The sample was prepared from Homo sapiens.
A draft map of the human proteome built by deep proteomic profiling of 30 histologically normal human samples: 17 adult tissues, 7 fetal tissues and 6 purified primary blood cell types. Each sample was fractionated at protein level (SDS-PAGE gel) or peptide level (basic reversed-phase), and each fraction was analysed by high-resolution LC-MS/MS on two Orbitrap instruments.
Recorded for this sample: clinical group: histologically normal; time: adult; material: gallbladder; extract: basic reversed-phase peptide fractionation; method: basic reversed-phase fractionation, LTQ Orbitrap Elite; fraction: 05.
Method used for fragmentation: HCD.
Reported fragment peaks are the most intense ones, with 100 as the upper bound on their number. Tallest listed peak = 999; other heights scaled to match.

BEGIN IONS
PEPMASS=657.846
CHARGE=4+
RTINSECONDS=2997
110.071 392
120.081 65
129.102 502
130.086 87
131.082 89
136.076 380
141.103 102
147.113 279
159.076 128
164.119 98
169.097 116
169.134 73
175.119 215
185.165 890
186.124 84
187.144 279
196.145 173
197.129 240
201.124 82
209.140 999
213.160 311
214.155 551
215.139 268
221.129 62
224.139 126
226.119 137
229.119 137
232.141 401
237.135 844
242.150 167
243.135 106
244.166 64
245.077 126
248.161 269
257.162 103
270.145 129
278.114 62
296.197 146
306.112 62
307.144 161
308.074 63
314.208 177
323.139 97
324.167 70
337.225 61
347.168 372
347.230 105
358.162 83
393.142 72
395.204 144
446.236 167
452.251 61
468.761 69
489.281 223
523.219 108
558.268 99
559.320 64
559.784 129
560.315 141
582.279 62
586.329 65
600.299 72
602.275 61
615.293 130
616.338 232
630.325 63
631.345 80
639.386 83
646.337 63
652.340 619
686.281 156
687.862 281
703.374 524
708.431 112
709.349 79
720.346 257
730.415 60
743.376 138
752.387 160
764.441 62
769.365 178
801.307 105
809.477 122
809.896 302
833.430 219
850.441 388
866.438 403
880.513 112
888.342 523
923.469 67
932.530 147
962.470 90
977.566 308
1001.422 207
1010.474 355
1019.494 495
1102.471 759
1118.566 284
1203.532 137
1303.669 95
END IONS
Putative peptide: GEQAIRQILDEAGKVGELC[Carbamidomethyl]AGKER via the M+1 peak, probable, 90%
Formula: C109H187N35O38S
Monoisotopic mass: 2626.3497 Da
Organism: Homo sapiens
Observed mass: 2627.355 Da (M+1 peak)
Fragment matches:
a2: 159.076
y1: 175.119
int(AGK): 257.162
int(LDE): 358.162
y4: 489.281
y10^2+: 559.784
y5: 560.315
y12^2+: 652.340
y13^2+: 687.862
y6: 720.346
y14-H2O^2+: 743.376
y14^2+: 752.387
y15^2+: 809.896
y7: 833.430
y16^2+: 866.438
y8: 962.470
y9: 1019.494
y10: 1118.566
y12: 1303.669